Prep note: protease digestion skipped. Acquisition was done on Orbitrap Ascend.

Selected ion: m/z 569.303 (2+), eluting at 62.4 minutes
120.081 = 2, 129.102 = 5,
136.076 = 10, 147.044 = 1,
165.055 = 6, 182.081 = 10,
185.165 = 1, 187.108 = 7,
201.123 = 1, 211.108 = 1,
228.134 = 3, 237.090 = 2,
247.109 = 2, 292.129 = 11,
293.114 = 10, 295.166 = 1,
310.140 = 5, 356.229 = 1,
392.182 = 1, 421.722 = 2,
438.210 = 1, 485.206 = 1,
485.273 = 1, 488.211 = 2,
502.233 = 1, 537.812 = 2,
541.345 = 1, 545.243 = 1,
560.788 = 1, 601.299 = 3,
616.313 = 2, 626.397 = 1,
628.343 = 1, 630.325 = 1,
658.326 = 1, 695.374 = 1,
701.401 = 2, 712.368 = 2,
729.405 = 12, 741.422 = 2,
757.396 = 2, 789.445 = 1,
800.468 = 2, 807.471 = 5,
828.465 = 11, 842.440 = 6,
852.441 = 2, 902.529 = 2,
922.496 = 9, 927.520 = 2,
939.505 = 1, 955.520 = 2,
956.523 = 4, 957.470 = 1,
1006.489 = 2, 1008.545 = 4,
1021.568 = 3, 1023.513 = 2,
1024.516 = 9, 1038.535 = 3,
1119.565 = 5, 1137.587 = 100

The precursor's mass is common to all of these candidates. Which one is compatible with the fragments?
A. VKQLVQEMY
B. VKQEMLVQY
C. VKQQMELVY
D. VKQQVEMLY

It's B: VKQEMLVQY.

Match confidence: secure, 99%
Assignments: y1 = 182.081, y2 = 310.140, y8 = 1038.535, b3 = 356.229, b4 = 485.273, b5 = 616.313, b7 = 828.465, b8 = 956.523, y2-H2O = 292.129, y2-NH3 = 293.114, y3-NH3 = 392.182, b6-NH3 = 712.368, b8-NH3 = 939.505, a7 = 800.468, parent-NH3++ = 560.788, int QEML = 502.233, Y immonium = 136.076
Another precursor seems to contribute: DVDIRKDLY, 2+, precursor 568.80. Ions: y2 = 295.166, y6 = 807.471, b7 = 842.440, y7 = 922.496, b8 = 955.520, y8 = 1021.568